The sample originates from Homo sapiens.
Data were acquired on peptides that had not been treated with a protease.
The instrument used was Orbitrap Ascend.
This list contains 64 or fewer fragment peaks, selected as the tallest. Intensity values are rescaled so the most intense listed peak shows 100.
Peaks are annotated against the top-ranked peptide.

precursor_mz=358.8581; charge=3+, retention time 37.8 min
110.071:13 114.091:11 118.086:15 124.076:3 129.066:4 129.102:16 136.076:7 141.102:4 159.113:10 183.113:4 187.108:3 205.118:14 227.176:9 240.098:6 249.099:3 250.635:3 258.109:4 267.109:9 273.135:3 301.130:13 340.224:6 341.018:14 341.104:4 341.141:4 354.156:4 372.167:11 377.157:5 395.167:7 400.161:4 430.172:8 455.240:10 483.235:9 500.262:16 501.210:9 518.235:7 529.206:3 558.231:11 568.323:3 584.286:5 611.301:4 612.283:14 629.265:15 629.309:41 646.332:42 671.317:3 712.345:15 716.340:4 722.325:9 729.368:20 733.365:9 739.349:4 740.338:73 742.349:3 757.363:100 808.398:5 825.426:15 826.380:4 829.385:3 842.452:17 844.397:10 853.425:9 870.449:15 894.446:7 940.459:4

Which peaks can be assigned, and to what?
  757.363 b6
  740.338 b6-NH3
  629.309 b5
  729.368 a6
  842.452 a7
  500.262 b4
  870.449 b7
  118.086 y1
  612.283 b5-NH3
  205.118 y2
  110.071 Imm-H
  301.130 internal YH
  372.167 internal AYH
  558.231 internal YHEQ
  501.210 internal AYHE
  853.425 b7-NH3
  483.235 b4-NH3
  267.109 internal HE
  430.172 internal YHE
  136.076 Imm-Y
  395.167 internal HEQ
  240.098 internal EQ-H2O
  377.157 internal HEQ-H2O
  940.459 b8-NH3
  183.113 b2-NH3
  739.349 b6-H2O
  258.109 internal EQ
  249.099 internal HE-H2O
  250.635 b4^2
  273.135 internal YH-CO
  187.108 y2-H2O

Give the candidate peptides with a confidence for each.
KAYHEQLSV
Estimated confidence: 99%

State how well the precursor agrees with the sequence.
+1.8 ppm, based on a calculated m/z of 358.8575.

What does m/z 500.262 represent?
m/z 500.262: b4, the first 4 residues (KAYH), charge 1+.